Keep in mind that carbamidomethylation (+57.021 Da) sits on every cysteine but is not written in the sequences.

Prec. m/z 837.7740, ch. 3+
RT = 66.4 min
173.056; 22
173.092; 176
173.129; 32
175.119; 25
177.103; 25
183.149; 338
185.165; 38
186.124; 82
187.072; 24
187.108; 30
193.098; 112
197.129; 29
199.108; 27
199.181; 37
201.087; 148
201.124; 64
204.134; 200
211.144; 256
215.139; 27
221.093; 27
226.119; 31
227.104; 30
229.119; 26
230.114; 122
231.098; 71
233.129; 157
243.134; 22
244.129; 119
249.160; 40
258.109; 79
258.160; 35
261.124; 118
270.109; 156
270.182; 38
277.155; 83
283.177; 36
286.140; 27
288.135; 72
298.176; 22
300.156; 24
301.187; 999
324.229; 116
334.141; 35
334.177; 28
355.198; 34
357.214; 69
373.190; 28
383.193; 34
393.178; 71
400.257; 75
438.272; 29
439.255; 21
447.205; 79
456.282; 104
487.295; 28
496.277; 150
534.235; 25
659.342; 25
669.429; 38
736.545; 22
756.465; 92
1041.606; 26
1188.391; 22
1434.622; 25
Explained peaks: 204.134 -> y2 +GK; 301.187 -> y3 +P; 400.257 -> y4 +V; 669.429 -> y7 +GVL; 756.465 -> y8 +S; 1041.606 -> y10 +WV; 173.056 -> b2 +GD; 270.109 -> b3 +P; 383.193 -> b4 +I; 496.277 -> b5 +L; 659.342 -> b6 +Y; 186.124 -> y2-H2O; 187.108 -> y2-NH3; 283.177 -> y3-H2O; 355.198 -> a4; 226.119 -> internal VSG-H2O; 244.129 -> internal VSG; 270.182 -> internal GVL; 324.229 -> internal PIL; 357.214 -> internal SGVL; 373.190 -> internal WVS; 439.255 -> internal DPIL; 447.205 -> internal PYW; 487.295 -> internal PILY
Peptide matches:
1. GDPILYYTWTPYWVSGVLVPGK [0.99]
Mass error: +4.6 ppm; Bonds covered: 11 of 21

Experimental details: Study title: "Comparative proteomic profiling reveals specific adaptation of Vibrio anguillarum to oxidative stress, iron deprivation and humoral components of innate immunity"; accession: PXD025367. Sampled organism(s): Vibrio anguillarum. Proteolysis was carried out with trypsin. Setup: Q Exactive, HCD.